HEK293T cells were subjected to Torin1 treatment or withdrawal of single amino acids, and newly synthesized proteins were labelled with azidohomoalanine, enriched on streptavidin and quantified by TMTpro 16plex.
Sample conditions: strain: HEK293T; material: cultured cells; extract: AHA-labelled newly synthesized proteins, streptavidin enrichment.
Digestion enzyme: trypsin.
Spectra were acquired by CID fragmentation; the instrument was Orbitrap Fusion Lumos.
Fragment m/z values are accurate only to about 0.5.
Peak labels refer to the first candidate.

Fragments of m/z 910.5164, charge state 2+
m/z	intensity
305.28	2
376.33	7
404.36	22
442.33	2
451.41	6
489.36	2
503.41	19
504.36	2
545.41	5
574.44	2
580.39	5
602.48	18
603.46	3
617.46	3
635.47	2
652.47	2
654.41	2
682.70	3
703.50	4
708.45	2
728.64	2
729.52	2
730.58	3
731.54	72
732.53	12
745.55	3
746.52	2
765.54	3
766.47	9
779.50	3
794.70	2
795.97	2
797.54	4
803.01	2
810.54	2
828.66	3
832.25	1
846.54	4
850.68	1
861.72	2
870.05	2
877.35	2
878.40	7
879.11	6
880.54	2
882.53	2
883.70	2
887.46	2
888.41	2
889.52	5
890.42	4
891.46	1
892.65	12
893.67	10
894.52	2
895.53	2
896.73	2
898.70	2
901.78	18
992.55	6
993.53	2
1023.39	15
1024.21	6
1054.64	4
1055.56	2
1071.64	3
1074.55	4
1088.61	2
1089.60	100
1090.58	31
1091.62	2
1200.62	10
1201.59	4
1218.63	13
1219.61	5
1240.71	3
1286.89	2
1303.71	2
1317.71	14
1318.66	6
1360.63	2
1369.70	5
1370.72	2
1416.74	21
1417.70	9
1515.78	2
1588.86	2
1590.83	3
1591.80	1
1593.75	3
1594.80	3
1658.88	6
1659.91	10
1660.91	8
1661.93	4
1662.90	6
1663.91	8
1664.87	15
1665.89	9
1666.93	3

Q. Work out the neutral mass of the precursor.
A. Applying (m/z − 1.00728) × 2 yields 1819.018 Da.

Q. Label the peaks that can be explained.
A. 1089.60 [y7], 731.54 [b4], 1090.58 [y7 M+1], 404.36 [b1], 1416.74 [y10], 503.41 [b2], 602.48 [b3], 901.78 [p-H2O^2+], 1317.71 [y9], 1218.63 [y8], 732.53 [b4 M+1], 1200.62 [y8-H2O], 1417.70 [y10 M+1], 766.47 [y4], 376.33 [a1], 878.40 [y5-NH3], 992.55 [y6], 451.41 [y1], 1318.66 [y9 M+1], 580.39 [y2], 545.41 [y7^2+], 1369.70 [b10], 1219.61 [y8 M+1], 703.50 [a4], 1054.64 [b7], 1240.71 [b9], 603.46 [b3 M+1], 828.66 [b5], 1071.64 [y7-H2O], 895.53 [y5], 1370.72 [b10 M+1], 504.36 [b2 M+1], 810.54 [b5-H2O], 574.44 [a3], 993.53 [y6 M+1], 896.73 [y5 M+1], 1055.56 [b7 M+1]

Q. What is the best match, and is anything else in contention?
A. {"[TMTpro]-VVVEPPEGEEK[TMTpro]": 0.99}

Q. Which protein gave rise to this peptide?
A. Chromodomain-helicase-DNA-binding protein 4 (CHD4, Q14839), residues 1607 to 1617.